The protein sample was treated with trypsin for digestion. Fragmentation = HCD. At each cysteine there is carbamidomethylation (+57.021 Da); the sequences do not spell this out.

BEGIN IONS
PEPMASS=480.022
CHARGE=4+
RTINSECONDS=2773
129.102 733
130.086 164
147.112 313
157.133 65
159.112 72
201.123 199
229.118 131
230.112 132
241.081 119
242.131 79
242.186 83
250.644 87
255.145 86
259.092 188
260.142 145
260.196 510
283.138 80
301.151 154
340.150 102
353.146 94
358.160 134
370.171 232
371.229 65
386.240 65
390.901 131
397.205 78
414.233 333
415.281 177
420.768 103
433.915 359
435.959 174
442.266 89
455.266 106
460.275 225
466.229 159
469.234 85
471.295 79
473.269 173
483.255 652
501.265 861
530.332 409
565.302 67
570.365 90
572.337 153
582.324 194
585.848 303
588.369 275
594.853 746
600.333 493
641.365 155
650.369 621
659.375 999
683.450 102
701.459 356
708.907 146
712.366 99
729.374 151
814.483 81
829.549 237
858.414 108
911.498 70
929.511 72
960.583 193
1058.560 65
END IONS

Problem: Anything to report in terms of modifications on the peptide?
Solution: None.

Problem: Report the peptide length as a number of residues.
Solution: 17 residues in total.

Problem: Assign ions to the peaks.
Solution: y1 +K at 147.112, y2 +I at 260.196, y4 +AE at 460.275, y5 +K at 588.369, y6 +I at 701.459, y7 +K at 829.549, y7++ at 415.281, y8 +M at 960.583, y9++ +V at 530.332, y10++ +E at 594.853, y11++ +E at 659.375, y12++ +V at 708.907, b3 +KGD at 301.151, b4 +L at 414.233, b5 +S at 501.265, b6 +V at 600.333, b7 +E at 729.374, b8 +E at 858.414, y1-H2O at 129.102, y1-NH3 at 130.086, y2-H2O at 242.186, y3-H2O at 371.229, y4-H2O at 442.266, y5-H2O at 570.365, y6-H2O at 683.450, y10-H2O++ at 585.848, y11-H2O++ at 650.369, b3-H2O at 283.138, b4-NH3 at 397.205, b5-H2O at 483.255, b5-H2O++ at 242.131, b6-H2O at 582.324, a4 at 386.240, a5 at 473.269, a6 at 572.337, internal LS at 201.123, internal DL at 229.118, internal EE-H2O at 241.081, internal EE at 259.092, internal MK at 260.142, internal VEE-H2O at 340.150, internal VEE at 358.160

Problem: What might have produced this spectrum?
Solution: KGDLSVEEVMKIKAEIK (99%)

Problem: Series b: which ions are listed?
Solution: b3, b4, b5, b6, b7 and b8.

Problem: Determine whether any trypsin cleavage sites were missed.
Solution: Missed after K1, K11 and K13; count 3.

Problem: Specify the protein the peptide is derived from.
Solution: Uncharacterized protein KIAA1143 (KIAA1143, Q96AT1), residues 64 to 80.